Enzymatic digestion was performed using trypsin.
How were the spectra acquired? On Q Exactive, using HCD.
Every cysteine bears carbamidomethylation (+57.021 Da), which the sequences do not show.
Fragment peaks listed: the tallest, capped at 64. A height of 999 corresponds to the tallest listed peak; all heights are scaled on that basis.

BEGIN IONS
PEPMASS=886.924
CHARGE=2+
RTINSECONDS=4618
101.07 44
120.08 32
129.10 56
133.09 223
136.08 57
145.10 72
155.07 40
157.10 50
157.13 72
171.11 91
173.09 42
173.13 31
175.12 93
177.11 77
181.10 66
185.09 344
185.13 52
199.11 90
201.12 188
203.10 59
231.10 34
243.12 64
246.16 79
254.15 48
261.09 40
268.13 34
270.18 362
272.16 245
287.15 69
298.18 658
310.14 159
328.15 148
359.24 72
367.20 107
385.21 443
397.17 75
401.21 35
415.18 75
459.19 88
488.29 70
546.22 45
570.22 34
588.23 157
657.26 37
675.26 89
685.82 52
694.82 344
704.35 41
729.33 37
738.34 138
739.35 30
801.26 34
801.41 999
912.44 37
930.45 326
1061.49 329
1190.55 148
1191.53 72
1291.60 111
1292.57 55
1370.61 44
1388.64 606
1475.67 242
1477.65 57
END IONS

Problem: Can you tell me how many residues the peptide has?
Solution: It contains 16 residues.

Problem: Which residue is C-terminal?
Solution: Arginine, R.

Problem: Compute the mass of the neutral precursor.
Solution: 1771.833 Da, where the mass equals 2 times (m/z − 1.00728).

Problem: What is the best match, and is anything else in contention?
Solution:
1) (+42.01)-AAISPTEMEPSEEIAR (0.99)

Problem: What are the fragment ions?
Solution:
175.12: y_1
246.16: y_2
359.24: y_3
488.29: y_4
801.41: y_7
930.45: y_8
1061.49: y_9
1190.55: y_10
1388.64: y_12
694.82: y_12++
1475.67: y_13
738.34: y_13++
185.09: b_2
298.18: b_3
385.21: b_4
912.44: y_8-H2O
685.82: y_12-H2O++
729.33: y_13-H2O++
367.20: b_4-H2O
157.10: a_2
270.18: a_3
157.13: AI-CO internal
171.11: PT-CO internal
173.13: IS-CO internal
181.10: PT-H2O internal
185.13: AI internal
199.11: PT internal
201.12: IS internal
203.10: TE-CO internal
231.10: TE internal
254.15: AIS-H2O internal
261.09: EM internal
272.16: AIS internal
310.14: PTE-H2O internal
328.15: PTE internal
415.18: SPTE internal
459.19: PTEM internal
588.23: PTEME internal

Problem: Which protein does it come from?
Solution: ABC transporter domain-containing protein (AXG93_1200s1780, A0A176WM44), residues 2 to 17; number of other genes with the same peptide: 1.

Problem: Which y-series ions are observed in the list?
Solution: y1, y2, y3, y4, y7, y8, y9, y10, y12 and y13.